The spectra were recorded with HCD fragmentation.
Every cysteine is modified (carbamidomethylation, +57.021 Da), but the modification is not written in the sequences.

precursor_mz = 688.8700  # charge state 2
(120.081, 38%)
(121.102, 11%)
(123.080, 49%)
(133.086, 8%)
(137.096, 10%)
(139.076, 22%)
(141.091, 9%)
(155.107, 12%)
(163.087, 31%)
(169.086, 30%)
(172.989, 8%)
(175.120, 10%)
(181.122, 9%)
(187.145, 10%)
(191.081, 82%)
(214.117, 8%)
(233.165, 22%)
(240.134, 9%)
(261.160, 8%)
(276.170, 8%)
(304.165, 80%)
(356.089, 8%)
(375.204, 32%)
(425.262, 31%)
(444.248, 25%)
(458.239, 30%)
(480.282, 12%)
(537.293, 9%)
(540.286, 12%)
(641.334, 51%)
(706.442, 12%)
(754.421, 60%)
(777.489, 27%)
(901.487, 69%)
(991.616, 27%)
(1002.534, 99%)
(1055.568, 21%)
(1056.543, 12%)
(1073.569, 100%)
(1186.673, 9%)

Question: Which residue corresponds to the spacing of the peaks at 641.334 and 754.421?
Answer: The gap amounts to 113.087; the matching residue is leucine or isoleucine (L/I) at residue mass 113.084.

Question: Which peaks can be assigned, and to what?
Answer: 1073.569 [y9+]; 1002.534 [y8+]; 191.081 [b1+]; 304.165 [b2+]; 901.487 [y7+]; 754.421 [y6+]; 641.334 [y5+]; 120.081 [Imm-F]; 375.204 [b3+]; 425.262 [y3+]; 163.087 [a1+]; 458.239 [b4-H2O+]; 233.165 [int FI-CO]; 1055.568 [y9-H2O+]; 1056.543 [y9-NH3+]; 540.286 [y4+]; 175.120 [y1+]; 537.293 [y9++]; 1186.673 [y10+]; 276.170 [a2+]; 261.160 [int FI]

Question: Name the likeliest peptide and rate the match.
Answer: (carb)-FIATFITDHIR
How sure: firm

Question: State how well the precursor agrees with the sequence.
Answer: The deviation from the calculated m/z of 688.8697 is +0.4 ppm.

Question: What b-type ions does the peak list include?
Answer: b1, b2 and b3.

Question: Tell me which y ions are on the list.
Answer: y1, y3, y4, y5, y6, y7, y8, y9 and y10.